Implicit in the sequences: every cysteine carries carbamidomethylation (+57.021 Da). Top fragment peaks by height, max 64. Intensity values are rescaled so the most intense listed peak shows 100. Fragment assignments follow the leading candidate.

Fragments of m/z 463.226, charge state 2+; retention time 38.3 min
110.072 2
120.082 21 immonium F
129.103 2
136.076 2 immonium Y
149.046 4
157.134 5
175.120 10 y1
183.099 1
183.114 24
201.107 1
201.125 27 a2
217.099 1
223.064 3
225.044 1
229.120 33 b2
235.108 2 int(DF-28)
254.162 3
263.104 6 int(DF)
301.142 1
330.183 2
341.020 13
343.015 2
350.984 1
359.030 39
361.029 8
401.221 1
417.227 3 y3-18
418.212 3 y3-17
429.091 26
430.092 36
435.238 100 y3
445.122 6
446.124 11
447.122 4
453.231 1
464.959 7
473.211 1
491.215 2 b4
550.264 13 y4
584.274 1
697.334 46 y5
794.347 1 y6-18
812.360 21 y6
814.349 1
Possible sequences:
1. LDFDPYR - 99%
Modified residues: none
Chemical formula: C43H60N10O13
Backbone bonds with an ion: 5 of 6
Protein match: DnaJ homolog subfamily C member 16 (DNAJC16, Q9Y2G8)
Protein positions: 26-32
Species: Homo sapiens
Neutral mass: 924.437 Da

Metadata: The material is from Homo sapiens. Tandem mass spectra were obtained by HCD.